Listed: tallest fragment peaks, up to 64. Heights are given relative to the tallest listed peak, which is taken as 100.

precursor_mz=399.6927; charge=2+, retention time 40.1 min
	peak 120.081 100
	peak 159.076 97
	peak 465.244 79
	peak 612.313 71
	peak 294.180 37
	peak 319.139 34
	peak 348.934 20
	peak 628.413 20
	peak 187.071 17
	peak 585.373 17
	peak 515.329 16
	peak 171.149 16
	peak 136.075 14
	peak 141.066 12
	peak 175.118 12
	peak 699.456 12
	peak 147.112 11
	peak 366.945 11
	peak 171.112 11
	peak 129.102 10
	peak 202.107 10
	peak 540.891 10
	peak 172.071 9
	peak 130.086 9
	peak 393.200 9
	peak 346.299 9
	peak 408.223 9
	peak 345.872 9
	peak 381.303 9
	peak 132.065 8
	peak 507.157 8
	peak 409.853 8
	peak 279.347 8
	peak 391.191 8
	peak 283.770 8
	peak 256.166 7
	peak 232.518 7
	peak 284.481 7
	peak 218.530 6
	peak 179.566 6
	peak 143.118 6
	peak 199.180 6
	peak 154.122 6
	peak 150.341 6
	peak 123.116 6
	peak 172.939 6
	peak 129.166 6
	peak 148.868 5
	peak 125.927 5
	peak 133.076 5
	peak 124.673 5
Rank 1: DAFGNFK
Assignment confidence: 99%
PTMs: none
Formula: C37H51N9O11
Explained intensity: 58%
Bonds covered: 5 of 6
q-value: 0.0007
From protein: Nitrate reductase (THSYN_18895, A0A2K8UCL1)
Location: 44-50
Measured neutral mass: 797.371 Da
Interpreted peaks: 147.112 is y1+ +K | 294.180 is y2+ +F | 408.223 is y3+ +N | 465.244 is y4+ +G | 612.313 is y5+ +F | 187.071 is b2+ +DA | 129.102 is y1-H2O+ | 130.086 is y1-NH3+ | 159.076 is a2+ | 172.071 is internal GN | 319.139 is internal FGN | 120.081 is imm(F)

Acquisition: Source organism: Candidatus Thiodictyon syntrophicum str. Cad16. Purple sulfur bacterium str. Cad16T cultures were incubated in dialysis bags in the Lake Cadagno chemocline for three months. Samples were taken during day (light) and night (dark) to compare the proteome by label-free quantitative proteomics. The sample: strain: Cad16T; genome: GCA_002813775.1; material: cells from in situ dialysis bag culture; medium: autotrophic Pfennig's medium II; setting: Lake Cadagno chemocline, in situ. Protease for the digest: trypsin. Tandem mass spectra were obtained on Q Exactive by means of HCD fragmentation.